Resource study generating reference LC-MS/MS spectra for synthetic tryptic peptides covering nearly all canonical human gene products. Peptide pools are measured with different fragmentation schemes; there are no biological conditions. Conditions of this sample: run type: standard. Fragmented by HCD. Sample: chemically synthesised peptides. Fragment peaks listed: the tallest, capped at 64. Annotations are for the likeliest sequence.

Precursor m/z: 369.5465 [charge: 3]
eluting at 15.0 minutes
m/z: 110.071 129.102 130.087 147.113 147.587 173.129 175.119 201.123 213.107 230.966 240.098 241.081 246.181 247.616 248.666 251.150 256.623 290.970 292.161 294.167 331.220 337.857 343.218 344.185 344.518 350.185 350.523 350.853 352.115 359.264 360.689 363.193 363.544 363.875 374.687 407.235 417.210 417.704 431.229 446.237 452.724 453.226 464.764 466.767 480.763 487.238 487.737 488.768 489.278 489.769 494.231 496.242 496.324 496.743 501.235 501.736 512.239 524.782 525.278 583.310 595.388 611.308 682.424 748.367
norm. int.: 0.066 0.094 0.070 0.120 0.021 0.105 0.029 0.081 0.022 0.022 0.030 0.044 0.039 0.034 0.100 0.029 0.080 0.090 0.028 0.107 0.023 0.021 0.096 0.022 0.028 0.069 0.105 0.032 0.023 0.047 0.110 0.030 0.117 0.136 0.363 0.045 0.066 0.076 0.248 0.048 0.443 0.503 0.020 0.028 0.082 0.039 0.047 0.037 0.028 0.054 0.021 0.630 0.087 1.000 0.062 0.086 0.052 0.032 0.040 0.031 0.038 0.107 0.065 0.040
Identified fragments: y1 +K 147.11; y2 +V 246.18; y3 +L 359.26; y4 +H 496.32; y4²⁺ 248.67; y5 +V 595.39; y6 +S 682.42; y7²⁺ +M 407.24; b2 +RH 294.17; b2²⁺ 147.59; b3²⁺ +M 213.11; b4 +S 512.24; b4²⁺ 256.62; b5 +V 611.31; b6 +H 748.37; b6²⁺ 374.69; b7²⁺ +L 431.23; b8²⁺ +V 480.76; y1-H2O 129.10; y1-NH3 130.09; b4-H2O 494.23; b4-H2O²⁺ 247.62; a5 583.31; prec-H2O³⁺ 363.54; prec-NH3³⁺ 363.88; imm H 110.07
Interpretation: RHMSVHLVK (prob. 99%)
Chemical formula: C48H83N17O11S
Theoretical neutral mass: 1105.6179 Da
Precursor error: -0.2 ppm
Bond coverage: 7 of 8
Observed mass: 1105.618 Da
Order not fixed by the main ion series: R1-H2